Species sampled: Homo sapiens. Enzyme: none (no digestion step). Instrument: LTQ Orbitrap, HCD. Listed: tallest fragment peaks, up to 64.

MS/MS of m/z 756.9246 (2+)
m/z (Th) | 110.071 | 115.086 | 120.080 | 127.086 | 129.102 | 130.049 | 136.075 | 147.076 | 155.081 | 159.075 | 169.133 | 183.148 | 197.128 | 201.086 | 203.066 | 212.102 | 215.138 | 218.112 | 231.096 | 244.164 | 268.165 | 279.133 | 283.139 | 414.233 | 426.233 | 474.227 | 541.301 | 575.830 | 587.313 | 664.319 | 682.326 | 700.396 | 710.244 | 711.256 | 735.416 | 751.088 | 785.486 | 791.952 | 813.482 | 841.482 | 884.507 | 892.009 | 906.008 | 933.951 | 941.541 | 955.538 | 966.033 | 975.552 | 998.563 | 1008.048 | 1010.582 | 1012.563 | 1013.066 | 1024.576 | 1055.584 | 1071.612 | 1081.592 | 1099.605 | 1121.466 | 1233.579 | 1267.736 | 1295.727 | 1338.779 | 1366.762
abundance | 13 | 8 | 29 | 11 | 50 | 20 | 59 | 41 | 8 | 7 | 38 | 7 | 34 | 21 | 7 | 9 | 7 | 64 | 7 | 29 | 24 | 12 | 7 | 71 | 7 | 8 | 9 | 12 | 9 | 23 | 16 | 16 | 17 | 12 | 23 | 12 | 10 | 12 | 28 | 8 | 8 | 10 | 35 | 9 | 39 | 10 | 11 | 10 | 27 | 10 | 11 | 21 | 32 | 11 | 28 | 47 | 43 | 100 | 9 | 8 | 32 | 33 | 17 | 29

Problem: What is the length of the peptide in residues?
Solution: Its length is 14 residues.

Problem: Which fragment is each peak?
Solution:
  147.08 y1
  218.11 y2
  414.23 y4
  474.23 b4
  587.31 b5
  700.40 b6
  813.48 b7
  941.54 b8
  998.56 b9
  1099.61 b10
  1295.73 b12
  1366.76 b13
  130.05 y1-NH3
  201.09 y2-NH3
  1081.59 b10-H2O
  541.30 b10-H2O^2+
  785.49 a7
  1071.61 a10
  1267.74 a12
  268.17 int. PVA

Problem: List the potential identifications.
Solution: SETRILLQGTPVAQ - 99%

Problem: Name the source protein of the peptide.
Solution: Complement C3 (C3, P01024), residues 976 to 989.

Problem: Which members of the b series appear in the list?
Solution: b4, b5, b6, b7, b8, b9, b10, b12 and b13.

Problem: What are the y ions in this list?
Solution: y1, y2 and y4.

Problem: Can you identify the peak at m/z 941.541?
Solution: That's b8 at m/z 941.541, in other words the first 8 residues (SETRILLQ), charge 1+.